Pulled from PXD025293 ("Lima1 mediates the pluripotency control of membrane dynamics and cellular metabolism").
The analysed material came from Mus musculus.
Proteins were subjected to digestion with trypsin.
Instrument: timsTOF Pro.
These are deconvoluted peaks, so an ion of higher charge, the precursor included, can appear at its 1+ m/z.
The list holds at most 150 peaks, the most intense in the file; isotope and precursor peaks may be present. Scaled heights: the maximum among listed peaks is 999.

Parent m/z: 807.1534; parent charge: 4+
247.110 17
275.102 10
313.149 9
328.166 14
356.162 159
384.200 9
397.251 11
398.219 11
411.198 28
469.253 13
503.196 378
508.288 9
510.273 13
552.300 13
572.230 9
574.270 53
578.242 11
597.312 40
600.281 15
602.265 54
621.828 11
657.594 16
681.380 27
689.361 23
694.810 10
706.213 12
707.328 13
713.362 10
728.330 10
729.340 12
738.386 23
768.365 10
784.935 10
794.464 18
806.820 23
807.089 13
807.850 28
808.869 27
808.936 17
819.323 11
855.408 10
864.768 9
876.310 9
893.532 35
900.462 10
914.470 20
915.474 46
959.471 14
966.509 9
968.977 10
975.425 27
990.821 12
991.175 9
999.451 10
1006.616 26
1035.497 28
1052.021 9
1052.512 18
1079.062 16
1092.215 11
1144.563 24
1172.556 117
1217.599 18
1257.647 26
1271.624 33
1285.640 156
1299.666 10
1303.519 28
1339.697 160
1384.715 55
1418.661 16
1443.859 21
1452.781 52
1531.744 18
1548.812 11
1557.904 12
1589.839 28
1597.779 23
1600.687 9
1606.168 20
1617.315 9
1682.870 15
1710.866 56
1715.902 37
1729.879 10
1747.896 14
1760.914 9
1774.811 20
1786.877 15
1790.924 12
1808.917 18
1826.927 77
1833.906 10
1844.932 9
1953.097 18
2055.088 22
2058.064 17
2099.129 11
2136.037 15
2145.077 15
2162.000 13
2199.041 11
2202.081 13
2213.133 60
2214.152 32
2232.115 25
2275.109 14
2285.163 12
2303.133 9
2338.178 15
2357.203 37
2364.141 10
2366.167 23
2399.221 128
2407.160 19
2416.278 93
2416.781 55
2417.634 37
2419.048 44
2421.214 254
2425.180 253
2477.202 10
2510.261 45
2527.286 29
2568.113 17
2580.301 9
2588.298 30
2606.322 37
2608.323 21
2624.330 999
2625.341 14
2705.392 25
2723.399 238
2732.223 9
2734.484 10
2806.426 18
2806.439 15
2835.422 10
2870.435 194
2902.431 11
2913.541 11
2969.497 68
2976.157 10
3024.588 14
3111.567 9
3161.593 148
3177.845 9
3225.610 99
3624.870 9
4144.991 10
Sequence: C(pyrocam)IVM(ox)VPQWGTHQTVHLPSQLPQHEYLK
Reliability: fair, 70%
Other contenders: none of these [speculative, 30%]
Annotated peaks:
247.11  int VM(ox)
313.15  int PSQ
328.17  a3
356.16  b3
503.20  b4
552.30  y4
574.27  a5
602.27  b5
621.83  y10++
689.36  y5
707.33  int PQWGTH
738.39  y19+++
768.37  int PQHEYL
914.47  y7
1339.70  y11
1452.78  y12
1531.74  b26-NH3++
1589.84  y13
2055.09  y17
2199.04  b19
2213.13  y19
2214.15  y19 iso1
2399.22  y20
2510.26  y21-NH3
2527.29  y21
2606.32  y22-H2O
2624.33  y22
2625.34  y22 iso1
2705.39  y23-H2O
2723.40  y23
2806.44  y24-CH4SO
2870.44  y24
2969.50  y25